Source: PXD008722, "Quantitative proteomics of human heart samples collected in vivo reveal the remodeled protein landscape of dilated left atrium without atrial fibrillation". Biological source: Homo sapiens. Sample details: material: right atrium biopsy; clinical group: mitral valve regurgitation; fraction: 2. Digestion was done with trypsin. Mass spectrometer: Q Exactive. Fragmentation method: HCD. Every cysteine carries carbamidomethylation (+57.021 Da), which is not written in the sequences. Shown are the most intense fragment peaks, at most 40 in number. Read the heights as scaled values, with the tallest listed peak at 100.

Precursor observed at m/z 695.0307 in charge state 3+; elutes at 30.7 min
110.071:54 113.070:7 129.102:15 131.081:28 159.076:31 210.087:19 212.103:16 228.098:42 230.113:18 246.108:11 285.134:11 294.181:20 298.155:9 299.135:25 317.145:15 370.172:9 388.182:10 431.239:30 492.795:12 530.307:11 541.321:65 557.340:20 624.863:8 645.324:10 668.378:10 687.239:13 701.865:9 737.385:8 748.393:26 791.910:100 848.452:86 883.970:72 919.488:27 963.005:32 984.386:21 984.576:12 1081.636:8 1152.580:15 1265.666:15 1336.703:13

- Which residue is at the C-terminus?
  K, lysine.

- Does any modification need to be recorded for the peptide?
  No, none.

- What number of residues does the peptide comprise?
  Its length is 20 residues.

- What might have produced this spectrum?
  ASSAALSCSPRPTPAVVHFK
How sure: confident

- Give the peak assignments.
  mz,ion
791.910,y14^2
848.452,y15^2
883.970,y16^2
110.071,H immonium
228.098,b3-18
963.005,y18^2
159.076,b2
431.239,y3
131.081,a2
919.488,y17^2
748.393,y13^2
299.135,b4-18
294.181,y2
230.113,int SAA
212.103,int SAA-18
317.145,b4
129.102,y1-18
246.108,b3
530.307,y4
285.134,int HF
388.182,b5
668.378,y12^2
370.172,b5-18
624.863,y11^2